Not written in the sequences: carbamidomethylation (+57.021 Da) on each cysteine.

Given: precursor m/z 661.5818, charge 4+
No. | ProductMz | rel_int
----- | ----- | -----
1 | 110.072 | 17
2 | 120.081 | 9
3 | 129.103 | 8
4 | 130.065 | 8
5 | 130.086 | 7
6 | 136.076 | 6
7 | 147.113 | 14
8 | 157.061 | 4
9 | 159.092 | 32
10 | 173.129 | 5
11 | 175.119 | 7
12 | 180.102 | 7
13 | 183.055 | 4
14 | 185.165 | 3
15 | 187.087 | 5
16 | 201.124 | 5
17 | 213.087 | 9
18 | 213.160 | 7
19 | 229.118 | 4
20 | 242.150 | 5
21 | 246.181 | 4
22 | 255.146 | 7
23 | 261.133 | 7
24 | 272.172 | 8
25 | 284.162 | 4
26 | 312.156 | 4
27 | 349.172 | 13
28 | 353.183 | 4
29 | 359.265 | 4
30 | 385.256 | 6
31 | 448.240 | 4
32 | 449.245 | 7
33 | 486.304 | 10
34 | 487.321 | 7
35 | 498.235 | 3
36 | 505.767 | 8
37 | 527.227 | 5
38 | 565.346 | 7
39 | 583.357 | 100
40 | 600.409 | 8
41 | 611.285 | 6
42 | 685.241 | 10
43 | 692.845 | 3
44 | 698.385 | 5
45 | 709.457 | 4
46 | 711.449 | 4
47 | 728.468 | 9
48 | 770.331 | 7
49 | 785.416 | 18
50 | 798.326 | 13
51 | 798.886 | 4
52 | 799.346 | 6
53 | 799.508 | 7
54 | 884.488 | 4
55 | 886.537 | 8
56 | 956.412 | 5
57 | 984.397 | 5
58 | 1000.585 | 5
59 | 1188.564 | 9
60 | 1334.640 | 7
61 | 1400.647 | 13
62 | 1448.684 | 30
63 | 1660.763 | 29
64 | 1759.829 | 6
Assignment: IM(ox)HEVDELTHINPDVVSDPTLPR (prob. 0.99)
Molecular formula: C114H183N31O39S; Calculated monoisotopic mass: 2642.3010 Da; Matched intensity: 49%; Bonds covered: 13 of 22; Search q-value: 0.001
Marked peaks:
110.072: imm H
175.119: y1+
201.124: EV-CO internal
213.087: PD internal
229.118: EV internal
255.146: y2-NH3+
272.172: y2+
312.156: PDV internal
385.256: y3+
486.304: y4+
527.227: b4+
565.346: y5-H2O+
583.357: y5+
611.285: b10++
698.385: y6+
785.416: y7+
884.488: y8+
1334.640: b11+
1448.684: b12+
1660.763: b14+
1759.829: b15+

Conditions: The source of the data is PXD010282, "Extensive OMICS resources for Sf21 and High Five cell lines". The study covers Spodoptera frugiperda and Trichoplusia ni. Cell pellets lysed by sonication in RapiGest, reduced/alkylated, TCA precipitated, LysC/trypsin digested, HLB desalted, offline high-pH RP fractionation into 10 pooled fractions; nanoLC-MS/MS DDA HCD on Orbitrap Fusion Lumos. Sample details: strain: Sf21; material: cells; extract: tryptic peptides, high pH reversed-phase prefractionated; method: MaxQuant Andromeda peak list, HCD FTMS. Cleaved with trypsin. The peak lists were processed by MaxQuant, which moves fragments of known charge to their 1+ m/z.